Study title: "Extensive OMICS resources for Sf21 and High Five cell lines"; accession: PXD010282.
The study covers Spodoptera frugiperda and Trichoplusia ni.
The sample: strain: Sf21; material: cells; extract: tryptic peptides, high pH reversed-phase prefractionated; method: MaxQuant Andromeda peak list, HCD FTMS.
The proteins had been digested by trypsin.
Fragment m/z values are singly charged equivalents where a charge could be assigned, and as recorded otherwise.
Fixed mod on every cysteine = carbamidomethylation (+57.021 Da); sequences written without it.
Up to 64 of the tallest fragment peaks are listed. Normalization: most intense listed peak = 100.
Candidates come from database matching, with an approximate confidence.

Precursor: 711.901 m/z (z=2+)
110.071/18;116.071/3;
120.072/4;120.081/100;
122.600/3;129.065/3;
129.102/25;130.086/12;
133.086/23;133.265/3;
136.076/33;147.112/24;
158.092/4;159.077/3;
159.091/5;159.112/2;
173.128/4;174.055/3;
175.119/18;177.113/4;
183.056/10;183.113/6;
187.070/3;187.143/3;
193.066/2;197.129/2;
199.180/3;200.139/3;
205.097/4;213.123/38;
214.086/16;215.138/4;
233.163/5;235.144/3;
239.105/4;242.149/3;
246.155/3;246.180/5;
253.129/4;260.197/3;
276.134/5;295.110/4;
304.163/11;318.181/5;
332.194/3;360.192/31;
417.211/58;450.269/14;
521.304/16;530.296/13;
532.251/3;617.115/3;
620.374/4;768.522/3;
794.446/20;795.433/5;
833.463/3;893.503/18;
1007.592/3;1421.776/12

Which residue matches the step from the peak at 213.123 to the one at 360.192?
Between the peaks lies a gap of 147.069, matching phenylalanine (F), for which the residue mass is 147.068.

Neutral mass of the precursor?
Subtract 1.00728 from the m/z and multiply the result by 2: 1421.787 Da.

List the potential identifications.
* (ac)-AVFGLVSSVAGFVK, 99%

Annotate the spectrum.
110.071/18 unassigned;116.071/3 unassigned;
120.072/4 unassigned;120.081/100 imm. F;
122.600/3 unassigned;129.065/3 internal-AG;
129.102/25 y1-H2O;130.086/12 y1-NH3;
133.086/23 unassigned;133.265/3 unassigned;
136.076/33 unassigned;147.112/24 y1;
158.092/4 unassigned;159.077/3 unassigned;
159.091/5 unassigned;159.112/2 unassigned;
173.128/4 unassigned;174.055/3 unassigned;
175.119/18 unassigned;177.113/4 unassigned;
183.056/10 unassigned;183.113/6 unassigned;
187.070/3 unassigned;187.143/3 unassigned;
193.066/2 unassigned;197.129/2 unassigned;
199.180/3 unassigned;200.139/3 unassigned;
205.097/4 internal-FG;213.123/38 b2;
214.086/16 unassigned;215.138/4 unassigned;
233.163/5 unassigned;235.144/3 unassigned;
239.105/4 unassigned;242.149/3 unassigned;
246.155/3 unassigned;246.180/5 y2;
253.129/4 unassigned;260.197/3 unassigned;
276.134/5 internal-AGF;295.110/4 unassigned;
304.163/11 internal-VFG;318.181/5 internal-FGL;
332.194/3 a3;360.192/31 b3;
417.211/58 b4;450.269/14 y4;
521.304/16 y5;530.296/13 b5;
532.251/3 unassigned;617.115/3 unassigned;
620.374/4 y6;768.522/3 unassigned;
794.446/20 unassigned;795.433/5 unassigned;
833.463/3 unassigned;893.503/18 y9;
1007.592/3 unassigned;1421.776/12 unassigned

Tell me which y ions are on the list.
y1, y2, y4, y5, y6 and y9.

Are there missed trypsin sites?
No site was missed.